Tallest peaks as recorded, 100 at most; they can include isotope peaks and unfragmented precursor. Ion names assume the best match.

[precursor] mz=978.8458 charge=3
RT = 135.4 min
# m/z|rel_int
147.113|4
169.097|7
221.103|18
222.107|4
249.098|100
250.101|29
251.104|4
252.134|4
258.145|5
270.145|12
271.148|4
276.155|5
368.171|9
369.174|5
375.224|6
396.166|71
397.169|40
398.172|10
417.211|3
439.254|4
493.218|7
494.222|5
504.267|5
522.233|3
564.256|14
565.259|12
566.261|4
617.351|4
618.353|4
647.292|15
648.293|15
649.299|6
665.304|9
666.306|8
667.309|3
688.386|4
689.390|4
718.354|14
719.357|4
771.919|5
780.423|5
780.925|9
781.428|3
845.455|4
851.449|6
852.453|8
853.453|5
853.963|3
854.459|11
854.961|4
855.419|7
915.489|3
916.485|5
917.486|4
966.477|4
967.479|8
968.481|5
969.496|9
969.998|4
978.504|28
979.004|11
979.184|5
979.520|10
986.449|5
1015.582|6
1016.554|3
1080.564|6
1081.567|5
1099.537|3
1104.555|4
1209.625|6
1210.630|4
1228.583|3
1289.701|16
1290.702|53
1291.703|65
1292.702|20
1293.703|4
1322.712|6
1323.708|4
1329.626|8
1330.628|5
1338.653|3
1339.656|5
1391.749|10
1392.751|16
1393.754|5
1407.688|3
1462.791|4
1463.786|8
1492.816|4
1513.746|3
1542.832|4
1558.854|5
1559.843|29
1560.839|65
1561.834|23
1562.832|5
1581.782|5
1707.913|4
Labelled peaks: {"147.113": "y1+", "522.233": "y5+", "718.354": "y7+", "855.419": "y8+", "986.449": "y9+", "1099.537": "y10+", "1228.583": "y11+", "1329.626": "y12+", "1513.746": "y14+", "1209.625": "b12+", "1322.712": "b13+", "1492.816": "b15+", "719.357": "y7+ isotope", "1210.630": "b12+ isotope", "1323.708": "b13+ isotope", "1330.628": "y12+ isotope"}
Peptide candidates:
1. AFLTGPHISVADLVAITELMHPVSAGC(cam)K: highly likely, 90%
Modified residues: carbamidomethylation on C27
Formula: C131H212N34O38S2
Theoretical neutral mass: 2933.5143 Da
Share of listed intensity explained: 8%
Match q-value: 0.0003
Organism: Rattus norvegicus
Residues whose order the peaks leave open: A1-D12, P22-V23, S24-C27

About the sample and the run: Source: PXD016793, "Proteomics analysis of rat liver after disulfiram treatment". Material from Rattus norvegicus was analysed. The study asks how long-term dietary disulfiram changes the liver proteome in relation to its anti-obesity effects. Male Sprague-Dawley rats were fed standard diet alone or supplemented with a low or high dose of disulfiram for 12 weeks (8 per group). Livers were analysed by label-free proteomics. The sample: strain: Sprague-Dawley; material: liver; treatment: none (standard diet alone); dose: 0 mg/kg body weight; medium: standard diet; time: 12 weeks. Digest: trypsin. MS instrument: Q Exactive | fragmentation: HCD.